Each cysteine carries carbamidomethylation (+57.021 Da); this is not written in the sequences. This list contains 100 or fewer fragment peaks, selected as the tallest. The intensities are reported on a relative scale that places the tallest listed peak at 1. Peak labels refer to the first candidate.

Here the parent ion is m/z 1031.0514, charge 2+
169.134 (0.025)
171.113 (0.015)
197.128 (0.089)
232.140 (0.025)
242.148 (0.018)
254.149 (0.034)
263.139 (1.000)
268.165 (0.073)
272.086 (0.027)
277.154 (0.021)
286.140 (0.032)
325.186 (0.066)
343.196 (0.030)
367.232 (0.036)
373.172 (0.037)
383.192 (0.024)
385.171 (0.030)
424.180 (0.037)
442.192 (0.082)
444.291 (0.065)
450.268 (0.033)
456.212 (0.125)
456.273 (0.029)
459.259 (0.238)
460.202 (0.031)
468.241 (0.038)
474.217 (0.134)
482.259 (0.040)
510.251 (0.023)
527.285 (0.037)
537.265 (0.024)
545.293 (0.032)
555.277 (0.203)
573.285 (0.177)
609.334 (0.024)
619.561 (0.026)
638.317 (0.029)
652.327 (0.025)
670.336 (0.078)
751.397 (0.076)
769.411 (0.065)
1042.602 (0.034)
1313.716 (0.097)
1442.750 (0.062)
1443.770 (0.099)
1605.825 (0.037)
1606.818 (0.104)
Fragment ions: y(13) at 1313.716; b(2)-H2O at 197.128; b(3)-H2O at 325.186; y(4) at 444.291; y(14) at 1442.750; y(15) at 1605.825; b(3) at 343.196; b(4) at 456.273; y(2) at 232.140
Likeliest peptide: ITQIYEGTNGIQALDLVGR, 0.90
Mods: none
Elemental formula: C90H149N25O30
Error: -1.0 ppm
Matched intensity: 14%
Backbone bonds with an ion: 6 of 18
From protein: 3-methylmercaptopropionyl-CoA dehydrogenase (PA0508, Q9I610)
Protein positions: 437-455
Organism: Pseudomonas aeruginosa
Order taken from the database: I1-Q3, G7-D15, L16-V17, G18-R19

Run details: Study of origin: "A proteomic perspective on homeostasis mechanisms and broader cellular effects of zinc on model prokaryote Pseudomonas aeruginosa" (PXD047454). The sample was prepared from Pseudomonas aeruginosa PAO1. Recorded for this sample: material: cells; medium: M9 minimal medium; time: 16 h (mid-log phase). enzyme=trypsin. The instrument used was Q Exactive.